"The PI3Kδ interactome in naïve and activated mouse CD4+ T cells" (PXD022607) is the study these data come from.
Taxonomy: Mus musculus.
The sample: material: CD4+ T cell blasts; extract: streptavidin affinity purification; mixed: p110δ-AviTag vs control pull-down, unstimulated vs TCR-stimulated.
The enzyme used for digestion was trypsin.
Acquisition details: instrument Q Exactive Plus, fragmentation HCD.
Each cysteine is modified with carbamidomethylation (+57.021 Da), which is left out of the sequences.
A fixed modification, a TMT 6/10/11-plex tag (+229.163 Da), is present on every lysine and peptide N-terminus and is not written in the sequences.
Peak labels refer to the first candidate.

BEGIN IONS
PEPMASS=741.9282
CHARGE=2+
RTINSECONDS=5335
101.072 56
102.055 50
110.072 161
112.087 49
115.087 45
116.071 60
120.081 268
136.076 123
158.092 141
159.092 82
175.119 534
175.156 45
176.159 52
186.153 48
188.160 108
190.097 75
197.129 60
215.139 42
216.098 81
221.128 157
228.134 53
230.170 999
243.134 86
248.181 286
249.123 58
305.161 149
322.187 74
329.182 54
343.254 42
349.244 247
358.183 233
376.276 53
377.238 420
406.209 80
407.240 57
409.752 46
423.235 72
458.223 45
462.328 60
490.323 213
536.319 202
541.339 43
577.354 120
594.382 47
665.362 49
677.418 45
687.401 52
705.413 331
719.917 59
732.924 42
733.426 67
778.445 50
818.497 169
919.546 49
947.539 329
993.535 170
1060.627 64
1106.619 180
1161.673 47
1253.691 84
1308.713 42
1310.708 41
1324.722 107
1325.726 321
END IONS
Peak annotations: 175.119 is y1 +R, 322.187 is y2 +F, 423.235 is y3 +T, 536.319 is y4 +I, 665.362 is y5 +E, 778.445 is y6 +L, 993.535 is y8 +SQ, 1106.619 is y9 +L, 377.238 is b1 +F, 490.323 is b2 +L, 577.354 is b3 +S, 705.413 is b4 +Q, 818.497 is b5 +L, 947.539 is b6 +E, 1060.627 is b7 +I, 1161.673 is b8 +T, 158.092 is y1-NH3, 305.161 is y2-NH3, 406.209 is y3-NH3, 687.401 is b4-H2O, 349.244 is a1, 462.328 is a2, 677.418 is a4, 919.546 is a6, 732.924 is precursor-H2O++, 197.129 is internal IT-H2O, 215.139 is internal IT, 216.098 is internal SQ, 221.128 is internal TF-CO, 243.134 is internal LE, 249.123 is internal TF, 329.182 is internal LSQ, 458.223 is internal SQLE, 101.072 is imm Q, 102.055 is imm E, 112.087 is imm R-NH3, 120.081 is imm F, 230.170 is intact tag, 733.426 is precursor-H2O++ M+1
Likeliest peptide: FLSQLEITFR [very high]
Calculated mass: 1481.8445 Da; Mass error: -1.8 ppm; Intensity explained: 72%; Cleavages seen: 9 of 9; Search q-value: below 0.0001; Protein's organism: Mus musculus